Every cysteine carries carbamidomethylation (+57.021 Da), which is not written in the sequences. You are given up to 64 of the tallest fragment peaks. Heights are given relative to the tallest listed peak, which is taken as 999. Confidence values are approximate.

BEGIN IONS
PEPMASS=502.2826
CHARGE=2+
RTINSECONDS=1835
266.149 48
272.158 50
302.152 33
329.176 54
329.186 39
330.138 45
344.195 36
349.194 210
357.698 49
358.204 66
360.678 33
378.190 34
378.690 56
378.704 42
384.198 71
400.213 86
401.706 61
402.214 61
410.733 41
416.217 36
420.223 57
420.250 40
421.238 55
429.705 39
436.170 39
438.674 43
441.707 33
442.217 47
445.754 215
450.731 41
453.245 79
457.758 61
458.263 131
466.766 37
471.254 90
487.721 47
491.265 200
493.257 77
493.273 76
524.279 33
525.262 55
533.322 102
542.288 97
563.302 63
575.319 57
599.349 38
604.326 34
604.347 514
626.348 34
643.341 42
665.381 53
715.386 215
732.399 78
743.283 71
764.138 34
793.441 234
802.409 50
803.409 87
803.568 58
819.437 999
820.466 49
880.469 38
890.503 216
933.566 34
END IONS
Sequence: ALSQLAAAMK
How sure: confident
Mods: none
Theoretical neutral mass: 1002.5532 Da
Precursor mass error: -2.5 ppm
Intensity explained: 47%
Cleavages seen: 7 of 9
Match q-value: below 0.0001
Protein's organism: Caulobacter vibrioides
Measured neutral mass: 1002.551 Da
Cleavage: one end was not made by the enzyme
Fragment assignments:
- b3, 272.158
- y3, 349.194
- b4, 400.213
- y8-NH3²⁺, 401.706
- y4-H2O, 402.214
- y4, 420.223
- y9-H2O²⁺, 457.758
- y9²⁺, 466.766
- y5, 491.265
- prec-H2O²⁺, 493.273
- y6, 604.347
- y7-NH3, 715.386
- y7, 732.399
- y8-NH3, 802.409
- y8, 819.437

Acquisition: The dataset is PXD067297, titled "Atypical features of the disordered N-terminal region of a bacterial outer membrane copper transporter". Organism: Caulobacter vibrioides NA1000. Sample conditions: strain: NA1000; medium: PYE. The proteins underwent trypsin digestion. Instrument | timsTOF Pro.